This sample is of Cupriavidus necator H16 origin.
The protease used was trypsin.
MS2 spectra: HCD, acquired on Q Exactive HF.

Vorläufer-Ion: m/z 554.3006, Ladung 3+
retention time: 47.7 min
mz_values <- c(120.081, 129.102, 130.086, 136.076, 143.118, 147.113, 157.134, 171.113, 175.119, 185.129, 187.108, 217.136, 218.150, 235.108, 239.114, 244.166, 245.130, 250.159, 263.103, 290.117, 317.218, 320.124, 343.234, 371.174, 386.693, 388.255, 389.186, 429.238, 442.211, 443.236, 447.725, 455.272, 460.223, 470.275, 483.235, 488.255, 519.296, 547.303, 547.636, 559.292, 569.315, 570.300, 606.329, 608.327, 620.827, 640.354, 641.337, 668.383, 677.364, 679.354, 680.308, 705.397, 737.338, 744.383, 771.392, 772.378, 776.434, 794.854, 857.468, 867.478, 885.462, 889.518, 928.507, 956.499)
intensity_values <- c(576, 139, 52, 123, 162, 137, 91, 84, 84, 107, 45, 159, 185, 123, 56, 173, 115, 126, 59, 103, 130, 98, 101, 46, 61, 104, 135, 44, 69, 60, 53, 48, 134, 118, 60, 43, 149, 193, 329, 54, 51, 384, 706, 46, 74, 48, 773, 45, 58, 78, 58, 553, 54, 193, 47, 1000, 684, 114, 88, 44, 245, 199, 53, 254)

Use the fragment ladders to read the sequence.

A precursor at m/z 554.3006 with charge 3+ means a neutral mass of 1659.880 Da.

y ladder (C-terminus first), start = water + proton (19.018):
y1 147.113: +128.095 = K
y2 218.150: +71.037 = A
y3 317.218: +99.068 = V
y4 388.255: +71.037 = A
y5 519.296: +131.041 = M
y6 606.329: +87.033 = S
y7 705.397: +99.068 = V
y8 776.434: +71.037 = A
y9 889.518: +113.084 = L/I
Taking the last y ion from MH+ leaves 771.37 = residues left unassigned

b fragments, read from the N-terminus, starting with one proton (1.007):
b 455.272: +454.265 = residues left unassigned
b 570.300: +115.028 = a gap consistent with D
b 641.337: +71.037 = A
b 772.378: +131.041 = M
b 885.462: +113.084 = L/I
b 956.499: +71.037 = A

These steps get as far as <454.265><115.028>AMLAVSMAVAK, leaving the gaps open. L is written for L/I.

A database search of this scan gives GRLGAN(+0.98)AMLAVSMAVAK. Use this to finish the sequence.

GRLGA weighs 454.265, for the gap of 454.265.
N(+0.98) weighs 115.027, for the gap of 115.028.
Total: 1659.880 Da calculated, 1659.880 Da from the precursor.

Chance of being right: 98%
Assignments: 129.102 y1-18; 130.086 y1-17; 143.118 internal LG-28; 147.113 y1; 157.134 internal LA-28; 171.113 internal LG; 185.129 internal LA; 187.108 internal VS; 217.136 internal ML-28; 218.150 y2; 245.130 internal ML; 290.117 internal SMA; 317.218 y3; 386.693 b8^2; 388.255 y4; 389.186 internal AVSM; 443.236 b9^2; 455.272 b5; 519.296 y5; 570.300 b6; 606.329 y6; 641.337 b7; 705.397 y7; 744.383 a8; 772.378 b8; 776.434 y8; 857.468 a9; 885.462 b9; 889.518 y9; 928.507 a10; 956.499 b10